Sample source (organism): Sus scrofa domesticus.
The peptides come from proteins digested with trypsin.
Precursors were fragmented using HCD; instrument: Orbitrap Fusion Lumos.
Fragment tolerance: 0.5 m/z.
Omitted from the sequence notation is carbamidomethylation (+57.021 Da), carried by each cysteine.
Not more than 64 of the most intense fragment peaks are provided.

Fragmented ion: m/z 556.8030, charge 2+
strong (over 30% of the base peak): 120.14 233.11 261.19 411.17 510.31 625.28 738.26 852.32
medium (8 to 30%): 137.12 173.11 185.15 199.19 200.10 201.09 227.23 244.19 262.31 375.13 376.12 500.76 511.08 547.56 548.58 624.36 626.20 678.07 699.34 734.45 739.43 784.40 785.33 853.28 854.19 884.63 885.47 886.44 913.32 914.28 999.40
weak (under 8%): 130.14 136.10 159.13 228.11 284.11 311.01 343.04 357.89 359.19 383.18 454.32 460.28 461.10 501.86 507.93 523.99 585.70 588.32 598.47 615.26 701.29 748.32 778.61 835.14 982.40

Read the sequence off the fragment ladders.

For precursor m/z 556.8030 and charge 2+: neutral mass 1111.591 Da.

y series | from C-terminus | start H2O + H+ (19.018):
y ion 185.15: +166.13 = a gap (residues unknown)
y ion 411.17: +226.02 = a gap (could be E + P, or L/I + L/I, in either order)
y ion 510.31: +99.14 = V
y ion 625.28: +114.97 = D
y ion 738.26: +112.98 = L/I
y ion 852.32: +114.06 = N
y ion 999.40: +147.08 = F
Gap from the last y ion to MH+: 113.20 = L/I

b series read N-terminus first; origin at a proton (1.007):
b2 261.19: +260.18 = a gap (could be E + M, or F + L/I, or L/I + M(+15.99), or P + Y, in either order)
b3 375.13: +113.94 = N

Partial sequence: LFNLDV[gap 226.02][gap 166.13]. Leu and Ile weigh the same, so both are written L.

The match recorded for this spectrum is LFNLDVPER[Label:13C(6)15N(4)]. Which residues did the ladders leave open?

226.02: PE, 226.095 by calculation
166.13: R[Label:13C(6)15N(4)], 166.109 by calculation
Whole peptide: calculated 1111.590 Da, measured 1111.591.

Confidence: 99%
Peaks accounted for: {"120.14": "immonium F", "185.15": "y1", "233.11": "a2", "261.19": "b2", "375.13": "b3", "376.12": "b3 M+1", "411.17": "y3", "460.28": "a4", "510.31": "y4", "547.56": "prec-H2O++", "548.58": "prec-NH3++", "625.28": "y5", "626.20": "y5 M+1", "738.26": "y6", "739.43": "y6 M+1", "852.32": "y7", "853.28": "y7 M+1", "982.40": "y8-NH3", "999.40": "y8"}